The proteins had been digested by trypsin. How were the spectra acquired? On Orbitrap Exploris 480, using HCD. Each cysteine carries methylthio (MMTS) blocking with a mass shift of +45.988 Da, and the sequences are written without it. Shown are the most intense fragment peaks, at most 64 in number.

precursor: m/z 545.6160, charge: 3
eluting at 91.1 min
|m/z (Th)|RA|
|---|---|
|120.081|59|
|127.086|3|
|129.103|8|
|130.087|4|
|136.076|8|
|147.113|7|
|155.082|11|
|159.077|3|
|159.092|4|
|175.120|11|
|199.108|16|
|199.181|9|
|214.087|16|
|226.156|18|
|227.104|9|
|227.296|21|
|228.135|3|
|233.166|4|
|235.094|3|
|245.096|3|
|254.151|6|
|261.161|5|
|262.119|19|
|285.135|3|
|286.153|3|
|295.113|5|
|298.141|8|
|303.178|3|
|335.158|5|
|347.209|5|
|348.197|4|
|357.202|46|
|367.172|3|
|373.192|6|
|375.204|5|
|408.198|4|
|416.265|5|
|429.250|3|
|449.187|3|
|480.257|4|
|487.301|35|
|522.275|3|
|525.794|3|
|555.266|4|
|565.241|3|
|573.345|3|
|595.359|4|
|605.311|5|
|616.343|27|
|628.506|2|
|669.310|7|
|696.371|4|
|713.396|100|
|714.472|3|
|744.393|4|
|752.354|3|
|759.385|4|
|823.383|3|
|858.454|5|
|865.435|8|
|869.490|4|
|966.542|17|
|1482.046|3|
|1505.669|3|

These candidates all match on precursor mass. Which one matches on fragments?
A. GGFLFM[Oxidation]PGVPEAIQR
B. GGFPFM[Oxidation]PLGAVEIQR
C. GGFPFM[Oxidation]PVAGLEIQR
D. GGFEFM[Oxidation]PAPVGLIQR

Answer: A

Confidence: very strong
Fragment matches:
- y1, 175.120
- y2, 303.178
- y3, 416.265
- y4, 487.301
- y5, 616.343
- y6, 713.396
- y6^2+, 357.202
- y8, 869.490
- y9, 966.542
- b3, 262.119
- b4, 375.204
- b5, 522.275
- b6, 669.310
- b8, 823.383
- y2-17, 286.153
- y6-17, 696.371
- y6-18^2+, 348.197
- b6-64, 605.311
- b8-64, 759.385
- b9-64, 858.454
- a4, 347.209
- internal PG-28, 127.086
- internal PG, 155.082
- internal PE-28, 199.108
- internal PE, 227.104
- internal FL-28, 233.166
- internal M[Oxidation]P, 245.096
- internal PGV, 254.151
- internal FL, 261.161
- internal FM[Oxidation], 295.113
- internal PEA, 298.141
- internal LFM[Oxidation], 408.198
- internal FM[Oxidation]PG, 449.187
- internal FLFM[Oxidation], 555.266
- Imm-F, 120.081